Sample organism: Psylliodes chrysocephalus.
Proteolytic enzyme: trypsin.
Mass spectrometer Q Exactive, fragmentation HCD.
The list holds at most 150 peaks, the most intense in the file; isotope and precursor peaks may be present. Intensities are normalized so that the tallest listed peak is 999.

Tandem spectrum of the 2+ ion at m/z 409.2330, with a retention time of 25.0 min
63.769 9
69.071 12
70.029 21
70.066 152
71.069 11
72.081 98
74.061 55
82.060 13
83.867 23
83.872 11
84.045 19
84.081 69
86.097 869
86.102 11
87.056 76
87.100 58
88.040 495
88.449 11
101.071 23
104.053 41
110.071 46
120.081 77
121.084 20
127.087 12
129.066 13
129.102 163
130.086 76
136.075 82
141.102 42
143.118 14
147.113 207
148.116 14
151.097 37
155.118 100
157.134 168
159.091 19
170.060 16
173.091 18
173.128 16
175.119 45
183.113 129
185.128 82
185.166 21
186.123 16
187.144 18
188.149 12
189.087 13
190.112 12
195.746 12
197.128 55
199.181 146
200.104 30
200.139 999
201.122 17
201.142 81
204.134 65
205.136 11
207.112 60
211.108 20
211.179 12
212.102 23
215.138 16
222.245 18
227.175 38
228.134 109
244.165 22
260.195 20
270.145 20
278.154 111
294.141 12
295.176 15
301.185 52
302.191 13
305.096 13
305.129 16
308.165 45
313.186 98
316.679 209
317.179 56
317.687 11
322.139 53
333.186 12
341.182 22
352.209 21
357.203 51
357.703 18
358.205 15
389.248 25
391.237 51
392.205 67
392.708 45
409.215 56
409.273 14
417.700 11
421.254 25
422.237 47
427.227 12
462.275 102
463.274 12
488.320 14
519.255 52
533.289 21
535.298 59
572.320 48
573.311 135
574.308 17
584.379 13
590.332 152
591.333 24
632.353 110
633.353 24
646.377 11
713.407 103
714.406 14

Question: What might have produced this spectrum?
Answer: NIQALMK (confidence 0.99)

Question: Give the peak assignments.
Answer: imm. Q-NH3 = 84.045, imm. K-NH3 = 84.081, imm. L/I = 86.097, a1 = 87.056, imm. L/I isotope = 87.100, imm. Q = 101.071, imm. M = 104.053, y1-H2O = 129.102, y1-NH3 = 130.086, y1 = 147.113, y1 isotope = 148.116, internal AL-CO = 157.134, internal AL = 185.128, internal QA = 200.104, a2 = 200.139, a2 isotope = 201.142, b2-NH3 = 211.108, b2 = 228.134, y2 = 278.154, internal IQA = 313.186, y6²⁺ = 352.209, y3 = 391.237, b4 = 427.227, y4 = 462.275, y4 isotope = 463.274, y5-NH3 = 573.311, y5 = 590.332, y5 isotope = 591.333

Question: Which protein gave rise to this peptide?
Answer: UDP-glucuronosyltransferase (PSYICH_LOCUS7315, A0A9P0CNW4), residues 116 to 122 (not unique: other genes encoding it, 1).

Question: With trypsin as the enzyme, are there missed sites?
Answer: No, none.

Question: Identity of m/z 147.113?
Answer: It is y1 at m/z 147.113: the last residue (K), charge 1+.

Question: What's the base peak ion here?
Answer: The ion a2 gives the peak at m/z 200.139; it corresponds to the first 2 residues (NI), charge 1+, minus CO.